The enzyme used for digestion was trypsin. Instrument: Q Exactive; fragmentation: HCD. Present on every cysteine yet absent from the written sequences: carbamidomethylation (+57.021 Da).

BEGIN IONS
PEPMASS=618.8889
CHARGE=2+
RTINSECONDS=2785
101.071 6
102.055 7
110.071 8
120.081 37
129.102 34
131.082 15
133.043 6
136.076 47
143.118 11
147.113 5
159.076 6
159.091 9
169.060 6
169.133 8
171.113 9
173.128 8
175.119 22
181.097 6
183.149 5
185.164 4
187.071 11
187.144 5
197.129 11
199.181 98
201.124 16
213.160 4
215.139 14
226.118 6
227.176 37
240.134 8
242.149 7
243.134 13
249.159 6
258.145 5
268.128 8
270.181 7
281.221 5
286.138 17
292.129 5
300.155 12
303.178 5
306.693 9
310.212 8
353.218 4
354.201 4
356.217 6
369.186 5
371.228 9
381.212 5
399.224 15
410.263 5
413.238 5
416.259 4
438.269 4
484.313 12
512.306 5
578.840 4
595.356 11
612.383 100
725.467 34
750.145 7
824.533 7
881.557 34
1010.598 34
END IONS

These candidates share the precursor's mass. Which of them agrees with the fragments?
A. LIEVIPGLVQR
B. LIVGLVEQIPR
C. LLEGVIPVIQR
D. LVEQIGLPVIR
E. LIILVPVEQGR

Candidate C. Ion matches (b and y): 6 for A, 3 for B, 13 for C, 2 for D and 3 for E.

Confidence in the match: very strong, 99%
Peak assignments:
imm Q	101.071
imm E	102.055
EG-CO internal	159.076
EG-H2O internal	169.060
PV-CO internal	169.133
y1	175.119
VI-CO internal	185.164
EG internal	187.071
PV internal	197.129
a2	199.181
VI internal	213.160
LE-CO internal	215.139
b2	227.176
IQ internal	242.149
LE internal	243.134
EGV-H2O internal	268.128
GVI internal	270.181
EGV internal	286.138
LEG internal	300.155
y2	303.178
y5++	306.693
VIP internal	310.212
b3	356.217
LEGV internal	399.224
b4	413.238
y3	416.259
PVIQ internal	438.269
a5	484.313
b5	512.306
y5-NH3	595.356
y5	612.383
y6	725.467
y7	824.533
y8	881.557
y9	1010.598